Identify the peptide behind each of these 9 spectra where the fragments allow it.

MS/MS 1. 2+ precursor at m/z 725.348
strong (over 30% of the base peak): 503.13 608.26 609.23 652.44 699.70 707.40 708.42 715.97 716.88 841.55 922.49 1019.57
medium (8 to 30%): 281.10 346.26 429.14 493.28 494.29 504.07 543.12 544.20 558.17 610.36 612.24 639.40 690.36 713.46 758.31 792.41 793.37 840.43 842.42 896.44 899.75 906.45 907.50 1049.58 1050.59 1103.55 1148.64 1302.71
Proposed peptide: no confident match
Neutral mass: 1448.681 Da

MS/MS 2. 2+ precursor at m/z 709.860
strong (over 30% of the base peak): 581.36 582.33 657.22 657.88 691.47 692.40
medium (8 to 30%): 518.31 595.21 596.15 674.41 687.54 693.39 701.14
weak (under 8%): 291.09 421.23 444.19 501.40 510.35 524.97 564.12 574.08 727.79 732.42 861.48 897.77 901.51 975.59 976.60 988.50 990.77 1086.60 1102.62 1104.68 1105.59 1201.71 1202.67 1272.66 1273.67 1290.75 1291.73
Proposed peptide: KE(+57.02)ENETISNVAK
Confidence: doubtful
Neutral mass: 1417.705 Da
Ions assigned: 444.19 -> b3; 501.40 -> y5-NH3; 518.31 -> y5; 687.54 -> b5; 701.14 -> parent-H2O^2; 732.42 -> y7; 861.48 -> y8; 901.51 -> b7; 975.59 -> y9; 976.60 -> y9 13C; 988.50 -> b8; 1086.60 -> y10-H2O; 1102.62 -> b9; 1104.68 -> y10; 1105.59 -> y10 13C; 1201.71 -> b10; 1202.67 -> b10 13C; 1290.75 -> y11; 1291.73 -> y11 13C

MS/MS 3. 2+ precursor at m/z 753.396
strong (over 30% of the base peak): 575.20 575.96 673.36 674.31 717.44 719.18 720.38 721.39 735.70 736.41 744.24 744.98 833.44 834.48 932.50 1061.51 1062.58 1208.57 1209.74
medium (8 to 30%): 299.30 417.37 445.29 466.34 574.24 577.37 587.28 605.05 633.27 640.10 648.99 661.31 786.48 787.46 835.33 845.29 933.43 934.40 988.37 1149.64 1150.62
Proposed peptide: SPIFEVLSDD(+57.02)AKK
Confidence: tentative
Alternatives: SPIFEVLSD(+57.02)DAKK, doubtful; SPIFEVLSDDAK(+57.02)K, doubtful
The doubt is over which residue is modified.
Neutral mass: 1504.777 Da
Ions assigned under the best match: 417.37 -> y7^2 or a4; 445.29 -> b4; 574.24 -> b5; 605.05 -> y10^2; 633.27 -> y5; 661.31 -> y11^2; 673.36 -> b6; 674.31 -> b6 13C; 720.38 -> y6; 721.39 -> y6 13C; 744.24 -> parent-H2O^2; 786.48 -> b7; 833.44 -> y7; 834.48 -> y7 13C; 932.50 -> y8; 933.43 -> y8 13C; 988.37 -> b9; 1061.51 -> y9; 1208.57 -> y10

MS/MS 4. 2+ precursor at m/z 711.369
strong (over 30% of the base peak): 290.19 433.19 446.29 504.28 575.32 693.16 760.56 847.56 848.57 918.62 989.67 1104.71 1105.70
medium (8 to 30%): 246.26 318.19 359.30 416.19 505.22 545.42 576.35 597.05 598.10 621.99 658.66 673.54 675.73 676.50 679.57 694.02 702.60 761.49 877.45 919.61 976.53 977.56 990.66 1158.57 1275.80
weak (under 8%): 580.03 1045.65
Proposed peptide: (+57.02)-M(+15.99)LDAASSQVSIVK
Confidence: leaning
Neutral mass: 1420.723 Da
Ions assigned: 246.26 -> y2; 290.19 -> a2; 318.19 -> b2; 359.30 -> y3; 416.19 -> b3-NH3; 433.19 -> b3; 446.29 -> y4; 504.28 -> b4; 505.22 -> b4 13C; 545.42 -> y5; 575.32 -> b5; 576.35 -> b5 13C; 673.54 -> y6; 702.60 -> parent-H2O^2; 760.56 -> y7; 761.49 -> y7 13C; 847.56 -> y8; 848.57 -> y8 13C; 877.45 -> b8; 918.62 -> y9; 919.61 -> y9 13C; 976.53 -> b9; 977.56 -> b9 13C; 989.67 -> y10; 990.66 -> y10 13C; 1045.65 -> b10-H2O; 1104.71 -> y11; 1105.70 -> y11 13C; 1158.57 -> b11-H2O; 1275.80 -> b12

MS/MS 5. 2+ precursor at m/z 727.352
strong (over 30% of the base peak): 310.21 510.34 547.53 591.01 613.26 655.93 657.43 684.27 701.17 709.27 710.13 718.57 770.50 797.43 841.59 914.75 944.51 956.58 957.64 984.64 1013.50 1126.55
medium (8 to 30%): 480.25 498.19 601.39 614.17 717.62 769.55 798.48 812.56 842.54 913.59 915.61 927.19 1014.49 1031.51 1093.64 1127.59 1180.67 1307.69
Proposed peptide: (+27.99)-SGTSHDAIFSIYK
Confidence: leaning
Alternatives: S(+27.99)GTSHDAIFSIYK, doubtful; SGT(+27.99)SHDAIFSIYK, doubtful
The doubt is over which residue is modified.
Protein match: Transcription regulatory protein SNF12 (SNF12, P53628)
Neutral mass: 1452.689 Da
Ions assigned under the best match: 310.21 -> y2; 480.25 -> b5-H2O; 498.19 -> b5; 510.34 -> y4; 547.53 -> y9^2; 591.01 -> y10^2; 613.26 -> b6; 614.17 -> b6 13C; 657.43 -> y5; 684.27 -> b7; 718.57 -> parent-H2O^2; 770.50 -> y6; 797.43 -> b8; 798.48 -> b8 13C; 841.59 -> y7; 842.54 -> y7 13C; 944.51 -> b9; 956.58 -> y8; 957.64 -> y8 13C; 1013.50 -> b10-H2O; 1014.49 -> b10-H2O 13C; 1031.51 -> b10; 1093.64 -> y9; 1126.55 -> b11-H2O; 1127.59 -> b11-H2O 13C; 1180.67 -> y10; 1307.69 -> b12

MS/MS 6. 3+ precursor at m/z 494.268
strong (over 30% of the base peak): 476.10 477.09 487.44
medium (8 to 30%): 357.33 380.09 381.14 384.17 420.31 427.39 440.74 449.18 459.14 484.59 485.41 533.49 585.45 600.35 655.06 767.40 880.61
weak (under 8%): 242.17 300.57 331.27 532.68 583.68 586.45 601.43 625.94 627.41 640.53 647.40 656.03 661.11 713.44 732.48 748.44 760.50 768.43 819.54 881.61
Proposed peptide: no reliable match
Neutral mass: 1479.782 Da

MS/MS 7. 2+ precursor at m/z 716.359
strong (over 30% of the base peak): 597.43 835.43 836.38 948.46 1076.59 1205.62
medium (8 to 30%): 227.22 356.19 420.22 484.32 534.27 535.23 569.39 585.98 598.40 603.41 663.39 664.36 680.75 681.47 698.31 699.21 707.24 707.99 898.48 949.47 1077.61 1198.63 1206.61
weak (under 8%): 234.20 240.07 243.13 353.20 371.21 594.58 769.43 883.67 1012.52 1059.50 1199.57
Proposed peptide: ILEQID(+57.02)ENWSK
Confidence: fairly confident
Monoisotopic mass: 1430.7042 Da
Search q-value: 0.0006
Protein match: SWI/SNF complex subunit SWI3 (SWI3, P32591)
Neutral mass: 1430.703 Da
Ions assigned: 227.22 -> b2; 234.20 -> y2; 356.19 -> b3; 420.22 -> y3; 484.32 -> b4; 534.27 -> y4; 535.23 -> y4 13C; 569.39 -> a5; 597.43 -> b5; 598.40 -> b5 13C; 603.41 -> y9^2; 663.39 -> y5; 664.36 -> y5 13C; 707.24 -> parent-H2O^2; 769.43 -> b6; 835.43 -> y6; 836.38 -> y6 13C; 898.48 -> b7; 948.46 -> y7; 949.47 -> y7 13C; 1012.52 -> b8; 1059.50 -> y8-NH3; 1076.59 -> y8; 1077.61 -> y8 13C; 1198.63 -> b9; 1199.57 -> b9 13C; 1205.62 -> y9; 1206.61 -> y9 13C

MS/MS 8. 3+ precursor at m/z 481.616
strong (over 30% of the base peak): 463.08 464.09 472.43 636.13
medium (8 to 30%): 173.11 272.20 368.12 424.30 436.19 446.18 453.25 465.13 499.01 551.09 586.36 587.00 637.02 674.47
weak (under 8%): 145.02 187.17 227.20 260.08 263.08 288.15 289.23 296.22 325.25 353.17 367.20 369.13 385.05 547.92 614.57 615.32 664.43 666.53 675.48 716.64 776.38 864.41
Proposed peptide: GS(+27.99)VIETLVARTLR
Confidence: leaning
Alternatives: (+27.99)-GSVIETLVARTLR, doubtful
The doubt is over which residue is modified.
Protein match: RQC trigger complex helicase SLH1 (SLH1, P53327)
Neutral mass: 1441.826 Da
Ions assigned under the best match: 145.02 -> a2; 173.11 -> b2; 272.20 -> b3; 288.15 -> y2; 367.20 -> b4-H2O; 385.05 -> b4; 424.30 -> y11^3; 463.08 -> y12^3; 586.36 -> y10^2; 615.32 -> b6; 636.13 -> y11^2

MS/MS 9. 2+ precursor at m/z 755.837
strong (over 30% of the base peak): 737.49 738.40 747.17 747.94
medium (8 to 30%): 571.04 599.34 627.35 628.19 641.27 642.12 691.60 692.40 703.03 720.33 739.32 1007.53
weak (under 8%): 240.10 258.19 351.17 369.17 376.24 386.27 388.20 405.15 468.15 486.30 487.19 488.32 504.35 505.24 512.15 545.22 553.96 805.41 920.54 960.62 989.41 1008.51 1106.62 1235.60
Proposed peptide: QFEVSD(+57.02)DEKNDK
Confidence: doubtful
Alternatives: QFEVSDD(+57.02)EKNDK, doubtful; QFEVSDDE(+57.02)KNDK, doubtful; QFEVSDDEK(+57.02)NDK, doubtful
The doubt is over which residue is modified.
Neutral mass: 1509.659 Da
Ions assigned under the best match: 258.19 -> b2-H2O; 376.24 -> y3; 388.20 -> b3-NH3; 405.15 -> b3; 486.30 -> b4-H2O; 553.96 -> y9^2; 747.17 -> parent-H2O^2; 920.54 -> y7; 1007.53 -> y8 or b8; 1106.62 -> y9; 1235.60 -> y10

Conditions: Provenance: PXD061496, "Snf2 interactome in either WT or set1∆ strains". The analysed material came from Saccharomyces cerevisiae. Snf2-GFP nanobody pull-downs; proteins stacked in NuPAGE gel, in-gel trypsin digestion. Cleavage enzyme: trypsin. The data come from Orbitrap Fusion. Fragments were measured at unit resolution, so match them within 0.5 m/z.